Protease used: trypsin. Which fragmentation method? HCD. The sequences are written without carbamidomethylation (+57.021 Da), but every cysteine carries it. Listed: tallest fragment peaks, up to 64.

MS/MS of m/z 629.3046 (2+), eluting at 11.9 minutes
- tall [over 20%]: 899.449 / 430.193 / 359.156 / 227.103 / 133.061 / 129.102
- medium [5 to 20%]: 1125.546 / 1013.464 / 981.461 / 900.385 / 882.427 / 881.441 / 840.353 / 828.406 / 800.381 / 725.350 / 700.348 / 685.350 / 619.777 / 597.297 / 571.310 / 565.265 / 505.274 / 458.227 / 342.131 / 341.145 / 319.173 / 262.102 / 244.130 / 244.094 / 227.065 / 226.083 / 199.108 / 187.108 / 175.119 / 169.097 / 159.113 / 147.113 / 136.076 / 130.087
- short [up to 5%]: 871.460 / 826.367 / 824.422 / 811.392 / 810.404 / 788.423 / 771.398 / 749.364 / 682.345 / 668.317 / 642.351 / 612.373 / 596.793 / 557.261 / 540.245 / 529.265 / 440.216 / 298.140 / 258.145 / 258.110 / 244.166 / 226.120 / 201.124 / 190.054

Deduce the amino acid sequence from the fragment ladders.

The precursor is at m/z 629.3046, its charge is 2+, and its neutral mass is 1256.595 Da.

The y ions, taken from the C-terminus, build up from water plus a proton (19.018):
y1 133.061: +114.043 = N
y2 262.102: +129.041 = E
y3 359.156: +97.054 = P
y4 430.193: +71.037 = A
y 800.381: +370.188 = a gap, left open
Taking the last y ion from MH+ leaves 457.22 = a gap, left open

Stepping through the b ions from the N-terminus, beginning from a proton (1.007):
b 458.227: +457.220 = a gap, left open
b 571.310: +113.083 = L/I
b 700.348: +129.038 = E
b 828.406: +128.058 = Q
b 899.449: +71.043 = A
b 1125.546: +226.097 = tentatively E + P, order unknown
From the final b ion to the full peptide (MH+, water subtracted): 114.05 = N

Putting the steps together: <457.220>LEQAPEN. This is not a full sequence. L = Leu or Ile.

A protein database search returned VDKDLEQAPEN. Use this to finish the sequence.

The gap of 457.220 is VDKD, calculated 457.217.
Whole peptide: calculated 1256.588 Da, measured 1256.595.

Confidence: secure, 99%
Peak identities: 359.156 y3; 227.103 int(PE); 133.061 y1; 899.449 b8; 430.193 y4; 244.094 y2-H2O; 199.108 int(PE-CO); 341.145 y3-H2O; 342.131 y3-NH3; 882.427 b8-NH3; 571.310 b5; 458.227 b4; 700.348 b6; 828.406 b7; 881.441 b8-H2O; 244.130 int(DK); 262.102 y2; 800.381 y7; 169.097 int(AP); 1125.546 b10; 187.108 a2; 298.140 int(APE); 682.345 b6-H2O; 811.392 b7-NH3; 540.245 y5-H2O; 440.216 b4-H2O; 810.404 b7-H2O; 258.110 int(EQ)